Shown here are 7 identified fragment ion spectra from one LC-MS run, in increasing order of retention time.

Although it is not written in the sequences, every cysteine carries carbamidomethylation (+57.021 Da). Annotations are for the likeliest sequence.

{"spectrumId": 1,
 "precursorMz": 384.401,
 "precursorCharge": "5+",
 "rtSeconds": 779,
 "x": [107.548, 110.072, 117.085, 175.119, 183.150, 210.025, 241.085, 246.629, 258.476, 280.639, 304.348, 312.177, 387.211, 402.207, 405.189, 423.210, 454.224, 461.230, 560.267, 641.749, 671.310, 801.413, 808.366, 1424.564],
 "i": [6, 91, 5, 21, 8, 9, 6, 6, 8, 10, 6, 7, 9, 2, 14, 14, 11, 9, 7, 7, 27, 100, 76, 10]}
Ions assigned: y1 (175.119), y2 (312.177), y5 (671.310), y6 (808.366), y7++ (454.224), b3 (423.210), b4 (560.267), b4++ (280.639), b6 (801.413), imm H (110.072)
Hits:
1) REHHIQPIVHETEHR, confident, 99%
Source protein: Uncharacterized protein (ACA1_139850, L8GHC0)

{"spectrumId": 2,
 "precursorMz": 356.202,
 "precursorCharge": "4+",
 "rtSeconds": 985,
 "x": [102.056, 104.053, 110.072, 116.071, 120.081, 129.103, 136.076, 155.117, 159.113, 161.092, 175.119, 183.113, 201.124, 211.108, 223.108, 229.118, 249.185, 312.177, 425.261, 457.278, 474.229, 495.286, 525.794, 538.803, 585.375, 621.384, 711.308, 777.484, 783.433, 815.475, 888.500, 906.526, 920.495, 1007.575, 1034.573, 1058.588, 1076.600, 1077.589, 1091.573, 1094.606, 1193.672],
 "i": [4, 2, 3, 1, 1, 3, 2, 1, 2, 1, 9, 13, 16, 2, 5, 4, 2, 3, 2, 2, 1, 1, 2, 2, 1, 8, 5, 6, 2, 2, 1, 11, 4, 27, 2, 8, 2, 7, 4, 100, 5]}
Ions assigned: y1 (175.119), y2 (312.177), y3 (425.261), y5 (621.384), y6 (777.484), y7 (906.526), y8 (1007.575), y9 (1094.606), y10 (1193.672), b2 (229.118), y8-H2O++ (495.286), y9-H2O (1076.600), y9-NH3 (1077.589), y9-H2O++ (538.803), b2-H2O (211.108), a2 (201.124), internal STER (474.229), imm E (102.056), imm H (110.072)
Hits:
1) VEVSTERPVIHR, confident, 99%

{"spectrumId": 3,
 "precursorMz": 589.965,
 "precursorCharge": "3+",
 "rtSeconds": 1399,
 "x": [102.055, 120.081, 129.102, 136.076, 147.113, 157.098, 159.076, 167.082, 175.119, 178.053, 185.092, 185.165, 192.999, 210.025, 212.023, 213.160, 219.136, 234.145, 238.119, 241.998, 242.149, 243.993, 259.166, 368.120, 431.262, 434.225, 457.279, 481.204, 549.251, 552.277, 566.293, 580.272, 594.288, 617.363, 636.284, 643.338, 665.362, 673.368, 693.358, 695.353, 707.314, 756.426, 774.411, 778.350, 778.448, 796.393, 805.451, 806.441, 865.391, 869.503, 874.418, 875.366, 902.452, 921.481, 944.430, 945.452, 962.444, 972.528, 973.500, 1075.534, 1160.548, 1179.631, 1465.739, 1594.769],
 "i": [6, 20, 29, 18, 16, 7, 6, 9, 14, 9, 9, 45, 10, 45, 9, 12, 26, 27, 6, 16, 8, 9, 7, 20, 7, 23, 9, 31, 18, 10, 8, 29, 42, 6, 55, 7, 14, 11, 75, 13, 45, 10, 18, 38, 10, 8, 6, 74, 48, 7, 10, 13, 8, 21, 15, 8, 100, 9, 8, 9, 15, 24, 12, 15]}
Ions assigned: y1 (147.113), y2 (234.145), y4 (434.225), y5 (549.251), y6 (636.284), y9 (865.391), y10 (962.444), y11 (1075.534), b2 (213.160), b5 (580.272), b6 (693.358), b7 (806.441), y1-H2O (129.102), y10-H2O (944.430), a2 (185.165), a5 (552.277), a6 (665.362), a7 (778.448), internal PS-CO (157.098), internal SA (159.076), internal PS-H2O (167.082), internal PS (185.092), internal DDH (368.120), internal IDDH (481.204), imm E (102.055)
Hits:
1) VIDDHLLPSAASDAESK, confident, 99%
Source protein: 14-3-3 domain-containing protein (ACA1_258330, L8GF41)

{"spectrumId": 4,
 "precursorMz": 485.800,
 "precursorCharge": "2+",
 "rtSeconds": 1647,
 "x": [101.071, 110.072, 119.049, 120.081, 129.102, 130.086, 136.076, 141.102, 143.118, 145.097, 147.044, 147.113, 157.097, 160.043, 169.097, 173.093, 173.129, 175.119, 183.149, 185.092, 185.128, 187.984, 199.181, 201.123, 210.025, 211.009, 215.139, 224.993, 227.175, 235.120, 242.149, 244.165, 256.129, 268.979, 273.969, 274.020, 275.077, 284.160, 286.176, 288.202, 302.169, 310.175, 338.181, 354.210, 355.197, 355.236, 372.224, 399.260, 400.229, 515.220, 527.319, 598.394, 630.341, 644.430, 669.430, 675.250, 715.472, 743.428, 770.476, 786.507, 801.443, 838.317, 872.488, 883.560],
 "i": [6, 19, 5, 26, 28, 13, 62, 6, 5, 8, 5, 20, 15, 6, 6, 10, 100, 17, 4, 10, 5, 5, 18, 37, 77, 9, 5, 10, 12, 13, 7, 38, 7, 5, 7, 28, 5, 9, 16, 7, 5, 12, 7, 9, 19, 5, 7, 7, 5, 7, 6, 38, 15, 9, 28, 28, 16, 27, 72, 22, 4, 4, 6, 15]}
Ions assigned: y1 (147.113), y6 (644.430), y7 (715.472), y8 (786.507), y9 (883.560), b2 (185.092), b3 (256.129), y1-H2O (129.102), y1-NH3 (130.086), a2 (157.097)
Hits:
1) SPAAALSLIK, probable, 90%
Source protein: Rhodaneselike domain containing protein (ACA1_150570, L8H0M9)

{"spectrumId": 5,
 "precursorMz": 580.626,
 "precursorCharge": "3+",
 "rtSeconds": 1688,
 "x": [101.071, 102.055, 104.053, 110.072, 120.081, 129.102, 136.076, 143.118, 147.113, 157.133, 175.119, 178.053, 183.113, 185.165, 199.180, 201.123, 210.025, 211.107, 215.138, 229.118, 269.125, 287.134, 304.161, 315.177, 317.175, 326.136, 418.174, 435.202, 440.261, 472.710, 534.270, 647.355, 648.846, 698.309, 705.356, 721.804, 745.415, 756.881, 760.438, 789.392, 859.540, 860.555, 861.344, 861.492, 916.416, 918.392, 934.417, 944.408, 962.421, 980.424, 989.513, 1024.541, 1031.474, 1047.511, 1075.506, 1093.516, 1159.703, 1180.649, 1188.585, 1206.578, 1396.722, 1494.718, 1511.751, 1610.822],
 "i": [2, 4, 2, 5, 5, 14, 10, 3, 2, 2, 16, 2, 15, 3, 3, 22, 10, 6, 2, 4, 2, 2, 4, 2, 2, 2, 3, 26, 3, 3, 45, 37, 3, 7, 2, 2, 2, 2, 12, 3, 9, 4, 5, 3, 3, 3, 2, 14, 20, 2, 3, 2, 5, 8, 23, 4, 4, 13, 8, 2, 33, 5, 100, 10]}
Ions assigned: y1 (175.119), y2 (304.161), y3 (435.202), y4 (534.270), y5 (647.355), y6 (760.438), y7 (861.492), y8 (1024.541), y9 (1180.649), y11 (1396.722), y12 (1511.751), y13 (1610.822), b2 (229.118), b8 (980.424), b9 (1093.516), y2-NH3 (287.134), y3-NH3 (418.174), y5-H2O++ (315.177), y12-NH3 (1494.718), b2-H2O (211.107), b3-H2O (326.136), b6-H2O (698.309), b8-H2O (962.421), b9-H2O (1075.506), b10-H2O (1188.585), a1 (102.055), a2 (201.123), internal TL (215.138), imm M (104.053), imm Y (136.076)
Hits:
1) EVDTDRYTLLVMER, confident, 99%
Source protein: Cell wall anchor domain containing protein (ACA1_090200, L8GUW8)

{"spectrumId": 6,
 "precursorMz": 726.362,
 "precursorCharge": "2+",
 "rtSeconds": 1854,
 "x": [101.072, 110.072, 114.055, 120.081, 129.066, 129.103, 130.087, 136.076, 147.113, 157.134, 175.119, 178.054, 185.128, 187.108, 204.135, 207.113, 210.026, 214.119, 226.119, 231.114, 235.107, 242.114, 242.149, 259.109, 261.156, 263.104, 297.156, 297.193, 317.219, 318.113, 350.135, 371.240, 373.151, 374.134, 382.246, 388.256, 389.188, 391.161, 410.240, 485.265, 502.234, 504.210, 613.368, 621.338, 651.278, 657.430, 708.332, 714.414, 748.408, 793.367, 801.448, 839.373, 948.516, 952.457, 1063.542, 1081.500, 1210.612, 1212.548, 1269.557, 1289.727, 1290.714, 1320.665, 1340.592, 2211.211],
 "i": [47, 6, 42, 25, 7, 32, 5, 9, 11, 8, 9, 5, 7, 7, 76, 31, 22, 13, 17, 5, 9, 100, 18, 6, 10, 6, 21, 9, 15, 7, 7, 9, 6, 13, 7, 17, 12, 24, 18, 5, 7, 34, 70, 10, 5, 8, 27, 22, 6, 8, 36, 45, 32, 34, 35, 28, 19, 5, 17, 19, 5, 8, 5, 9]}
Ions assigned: y1 (147.113), y2 (204.135), y3 (317.219), y4 (388.256), y6 (613.368), y7 (714.414), y8 (801.448), y9 (948.516), y10 (1063.542), y11 (1210.612), b1 (114.055), b2 (242.114), b4 (504.210), b5 (651.278), y1-H2O (129.103), y1-NH3 (130.087), y2-NH3 (187.108), y12-H2O (1320.665), a2 (214.119), internal AI-CO (157.134), internal AI (185.128), internal FS-CO (207.113), internal PQ (226.119), internal FS (235.107), internal AIG (242.149), internal FD (263.104), internal PQA (297.156), internal DFS (350.135), internal QFD (391.161), internal PQAI (410.240), imm Q (101.072), imm F (120.081)
Hits:
1) [Acetyl]-AQFDFSTPQAIGK, confident, 99%
Source protein: EF1 guanine nucleotide exchange domain containing protein (ACA1_224300, L8GSZ9)

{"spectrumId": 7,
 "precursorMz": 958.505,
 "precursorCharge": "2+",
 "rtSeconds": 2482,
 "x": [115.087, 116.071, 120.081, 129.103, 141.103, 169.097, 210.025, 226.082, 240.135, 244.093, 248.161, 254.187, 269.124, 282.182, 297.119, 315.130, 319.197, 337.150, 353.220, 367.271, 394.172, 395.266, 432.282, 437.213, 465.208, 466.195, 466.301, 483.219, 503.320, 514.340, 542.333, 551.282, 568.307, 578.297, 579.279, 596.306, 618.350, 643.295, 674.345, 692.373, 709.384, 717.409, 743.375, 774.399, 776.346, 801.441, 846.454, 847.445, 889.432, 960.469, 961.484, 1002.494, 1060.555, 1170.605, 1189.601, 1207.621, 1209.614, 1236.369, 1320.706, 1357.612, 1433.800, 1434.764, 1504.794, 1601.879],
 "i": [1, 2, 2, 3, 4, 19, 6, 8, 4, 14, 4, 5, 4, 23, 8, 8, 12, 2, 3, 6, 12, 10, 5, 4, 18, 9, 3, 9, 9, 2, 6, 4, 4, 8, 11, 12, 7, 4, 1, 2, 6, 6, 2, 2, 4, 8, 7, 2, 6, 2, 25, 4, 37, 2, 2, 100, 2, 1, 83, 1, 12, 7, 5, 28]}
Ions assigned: y2 (248.161), y3 (319.197), y4 (432.282), y5 (503.320), y6 (618.350), y7 (717.409), y8 (846.454), y9 (961.484), y10 (1060.555), y11 (1207.621), y12 (1320.706), y13 (1433.800), y15 (1601.879), y15++ (801.441), b2 (244.093), b3 (315.130), b5 (483.219), b6 (596.306), b7 (709.384), y1-H2O (129.103), y11-H2O (1189.601), b2-H2O (226.082), b3-H2O (297.119), b4-H2O (394.172), b5-H2O (465.208), b5-NH3 (466.195), b6-H2O (578.297), b6-NH3 (579.279), a6 (568.307), internal AP-CO (141.103), internal AP (169.097), internal APA (240.135), internal PAI (282.182), internal APAI (353.220), internal PAII (395.266), internal PAIIF (542.333), imm F (120.081)
Hits:
1) ENAPAIIFVDEVDAIATK, confident, 99%
Source protein: 26S protease regulatory subunit 6B family protein (ACA1_184160, L8H8H4)

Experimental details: Source organism: Acanthamoeba castellanii str. Neff. Cysts bead-beaten, cyst walls purified on Percoll gradient and membrane filtration, reduced, alkylated, trypsin or chymotrypsin digestion; C18 nanoUPLC, 2-40% ACN gradient 40 or 90 min, Q Exactive or Q Exactive HF, data-dependent. Sample conditions: strain: Neff; material: purified mature cyst walls. The protease here was trypsin.